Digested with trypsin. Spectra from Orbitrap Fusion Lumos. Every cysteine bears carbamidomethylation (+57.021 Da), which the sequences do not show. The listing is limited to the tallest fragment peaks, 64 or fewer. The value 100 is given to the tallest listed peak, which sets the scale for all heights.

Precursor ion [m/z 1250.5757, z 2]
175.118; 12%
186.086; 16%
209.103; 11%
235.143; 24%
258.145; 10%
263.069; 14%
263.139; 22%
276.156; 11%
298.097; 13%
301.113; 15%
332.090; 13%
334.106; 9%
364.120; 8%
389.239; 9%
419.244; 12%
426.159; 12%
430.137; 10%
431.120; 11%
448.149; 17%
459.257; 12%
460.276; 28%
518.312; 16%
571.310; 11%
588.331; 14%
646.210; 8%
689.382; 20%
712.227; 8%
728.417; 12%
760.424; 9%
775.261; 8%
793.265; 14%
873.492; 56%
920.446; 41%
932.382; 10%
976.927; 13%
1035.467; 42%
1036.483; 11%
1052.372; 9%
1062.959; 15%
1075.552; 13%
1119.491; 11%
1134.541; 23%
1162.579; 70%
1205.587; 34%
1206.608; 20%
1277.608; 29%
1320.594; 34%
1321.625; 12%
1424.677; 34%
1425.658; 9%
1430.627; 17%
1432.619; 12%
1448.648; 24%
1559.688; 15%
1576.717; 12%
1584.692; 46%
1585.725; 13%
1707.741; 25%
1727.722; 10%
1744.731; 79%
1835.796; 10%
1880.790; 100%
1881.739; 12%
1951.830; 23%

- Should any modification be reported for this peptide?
  Nope.

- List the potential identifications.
  1. YVLTAAHCCFDSSDQNLVMIR (prob. 99%)

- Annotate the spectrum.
  y1 = 175.12; a2 = 235.14; b2 = 263.14; y3 = 419.24; b4-H2O = 459.26; y4 = 518.31; y6-NH3 = 728.42; y7 = 873.49; y15-H2O++ = 932.38; y16++ = 976.93; y18++ = 1062.96; y9 = 1075.55; y19++ = 1119.49; y10 = 1162.58; y11 = 1277.61; y12 = 1424.68; y13 = 1584.69; y14-NH3 = 1727.72; y14 = 1744.73

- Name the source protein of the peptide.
  Peptidase S1 domain-containing protein (g.35486, A0A1B6FSL4, Cuerna arida), residues 198 to 218; number of other genes with the same peptide: 1.